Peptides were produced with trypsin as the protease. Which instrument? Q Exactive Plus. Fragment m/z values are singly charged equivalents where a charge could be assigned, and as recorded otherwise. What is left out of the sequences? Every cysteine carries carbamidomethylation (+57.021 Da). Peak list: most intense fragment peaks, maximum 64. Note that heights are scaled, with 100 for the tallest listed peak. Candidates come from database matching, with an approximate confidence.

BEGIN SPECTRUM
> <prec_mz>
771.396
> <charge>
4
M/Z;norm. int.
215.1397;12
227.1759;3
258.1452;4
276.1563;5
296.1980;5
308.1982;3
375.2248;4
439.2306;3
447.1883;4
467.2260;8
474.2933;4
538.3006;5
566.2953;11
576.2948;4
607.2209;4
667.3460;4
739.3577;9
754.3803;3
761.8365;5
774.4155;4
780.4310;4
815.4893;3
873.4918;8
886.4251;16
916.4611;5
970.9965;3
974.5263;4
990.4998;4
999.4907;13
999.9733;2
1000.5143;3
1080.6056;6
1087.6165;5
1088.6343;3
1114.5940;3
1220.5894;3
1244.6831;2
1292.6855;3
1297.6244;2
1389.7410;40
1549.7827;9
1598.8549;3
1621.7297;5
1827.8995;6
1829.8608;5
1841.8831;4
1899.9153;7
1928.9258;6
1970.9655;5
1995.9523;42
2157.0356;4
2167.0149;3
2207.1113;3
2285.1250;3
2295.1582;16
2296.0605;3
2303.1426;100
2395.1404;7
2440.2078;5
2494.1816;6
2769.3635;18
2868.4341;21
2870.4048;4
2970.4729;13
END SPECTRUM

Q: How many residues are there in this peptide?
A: 27 residues in total.

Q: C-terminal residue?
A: The residue is lysine (K).

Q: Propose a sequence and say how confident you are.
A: LTVSELHPPIPGYECPPDHQLVEVVEK (very strong)

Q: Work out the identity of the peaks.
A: 215.14 (b2+); 258.15 (y2-H2O+); 276.16 (y2+); 296.20 (b3-H2O+); 308.20 (internal PPI); 375.22 (y3+); 447.19 (internal PGYE); 467.23 (internal SELH); 474.29 (y4+); 607.22 (internal PGYEC); 780.43 (b7+); 815.49 (y7+); 974.53 (b9+); 990.50 (y26+++); 1080.61 (y9+); 1087.62 (b10+); 1292.69 (y11+); 1389.74 (y12+); 1549.78 (y13+); 1841.88 (y15+); 1995.95 (y17+); 2285.13 (y20-H2O+); 2303.14 (y20+); 2440.21 (y21+); 2769.36 (y24+); 2868.43 (y25+)